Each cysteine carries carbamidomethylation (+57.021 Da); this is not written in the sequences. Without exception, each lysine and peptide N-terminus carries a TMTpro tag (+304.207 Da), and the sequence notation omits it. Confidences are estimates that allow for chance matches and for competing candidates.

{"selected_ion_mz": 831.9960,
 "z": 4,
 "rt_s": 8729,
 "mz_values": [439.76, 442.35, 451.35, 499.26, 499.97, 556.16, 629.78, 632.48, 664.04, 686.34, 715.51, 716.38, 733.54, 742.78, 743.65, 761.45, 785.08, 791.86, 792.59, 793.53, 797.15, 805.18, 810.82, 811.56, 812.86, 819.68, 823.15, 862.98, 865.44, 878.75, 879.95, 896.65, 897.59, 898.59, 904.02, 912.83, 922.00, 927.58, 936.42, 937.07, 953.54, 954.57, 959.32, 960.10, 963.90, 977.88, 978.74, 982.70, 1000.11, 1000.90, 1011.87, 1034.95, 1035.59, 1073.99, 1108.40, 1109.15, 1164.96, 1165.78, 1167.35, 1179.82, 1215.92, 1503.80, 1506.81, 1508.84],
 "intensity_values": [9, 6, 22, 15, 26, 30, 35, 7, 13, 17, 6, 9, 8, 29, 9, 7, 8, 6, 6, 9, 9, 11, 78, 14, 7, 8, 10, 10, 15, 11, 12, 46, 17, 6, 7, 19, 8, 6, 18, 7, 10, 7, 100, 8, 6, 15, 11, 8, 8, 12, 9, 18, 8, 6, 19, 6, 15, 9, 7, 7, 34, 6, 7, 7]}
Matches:
1. TIITYPWFQNSSVILFLNKK - 0.99
Mods: only the fixed ones; Error: +2.4 ppm; Explained intensity: 47%; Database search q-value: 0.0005; Order taken from the database: T1-I3, P6-W7, Q9-N10, S11-V13
Ion assignments:
mz,ion
451.35,y1
442.35,y2^2
499.26,y3^2
556.16,y4^2
629.78,y5^2
742.78,y7^2
1000.11,y12^2
1073.99,y13^2
810.82,y15^3
632.48,b3
733.54,b4
896.65,b5
1179.82,b7
664.04,b8^2
785.08,b10^2
977.88,b14^2
1034.95,b15^2
1108.40,b16^2
1164.96,b17^2
715.51,b4-18
819.68,b11-18^2
862.98,b12-18^2
936.42,y11^2 or y18^3
897.59,b5 M+1

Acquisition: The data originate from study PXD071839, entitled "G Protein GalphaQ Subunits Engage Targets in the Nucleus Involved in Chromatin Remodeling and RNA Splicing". Species of origin: Homo sapiens. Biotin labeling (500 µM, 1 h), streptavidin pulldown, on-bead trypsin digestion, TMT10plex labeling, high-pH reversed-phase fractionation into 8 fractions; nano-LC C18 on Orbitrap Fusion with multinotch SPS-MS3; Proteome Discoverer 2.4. Recorded for this sample: strain: HEK293A; material: cells; extract: streptavidin pulldown of biotinylated proteins; multiplexed conditions: Galphaq(Q209L)-TurboID, Galphaq(wild type)-TurboID, TurboID-CaaX control. Digestion protease: trypsin. How were the spectra acquired? On Orbitrap Fusion, using CID. Expect fragment mass errors of up to 0.5 m/z.